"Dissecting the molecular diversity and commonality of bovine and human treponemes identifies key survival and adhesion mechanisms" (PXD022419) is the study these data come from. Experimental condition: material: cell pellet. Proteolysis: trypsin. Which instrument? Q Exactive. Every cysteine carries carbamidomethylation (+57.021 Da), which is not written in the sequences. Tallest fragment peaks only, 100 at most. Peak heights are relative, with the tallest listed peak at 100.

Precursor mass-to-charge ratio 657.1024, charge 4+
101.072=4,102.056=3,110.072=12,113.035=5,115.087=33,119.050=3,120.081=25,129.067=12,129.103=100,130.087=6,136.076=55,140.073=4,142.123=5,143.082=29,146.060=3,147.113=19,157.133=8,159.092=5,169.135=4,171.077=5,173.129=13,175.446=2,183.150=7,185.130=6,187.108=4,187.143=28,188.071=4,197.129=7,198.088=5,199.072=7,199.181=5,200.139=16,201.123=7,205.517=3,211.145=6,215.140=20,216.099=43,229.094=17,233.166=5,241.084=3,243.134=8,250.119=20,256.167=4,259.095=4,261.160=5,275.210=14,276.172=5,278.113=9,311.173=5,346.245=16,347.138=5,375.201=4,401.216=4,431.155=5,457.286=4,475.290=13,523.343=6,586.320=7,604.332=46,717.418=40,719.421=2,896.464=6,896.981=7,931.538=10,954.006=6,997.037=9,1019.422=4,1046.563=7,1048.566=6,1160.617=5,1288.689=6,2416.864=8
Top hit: AAITNYSINNFKELDTLIEEAKK
P(correct): 99%
Molecular formula: C117H189N29O39; Calculated monoisotopic mass: 2624.3697 Da; Matched intensity: 52%; Bond coverage: 12 of 22; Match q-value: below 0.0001; From protein: Transcription elongation factor GreA (greA, A0AA87NKW6); Observed mass: 2624.380 Da
Explained peaks: y1 = 147.113; y2 = 275.210; y3 = 346.245; y4 = 475.290; y5 = 604.332; y6 = 717.418; y8 = 931.538; y9 = 1046.563; y11 = 1288.689; y15++ = 896.464; b2 = 143.082; b3 = 256.167; y1-H2O = 129.103; y1-NH3 = 130.087; y4-H2O = 457.286; y5-H2O = 586.320; a2 = 115.087; E immonium = 102.056; F immonium = 120.081; Y immonium = 136.076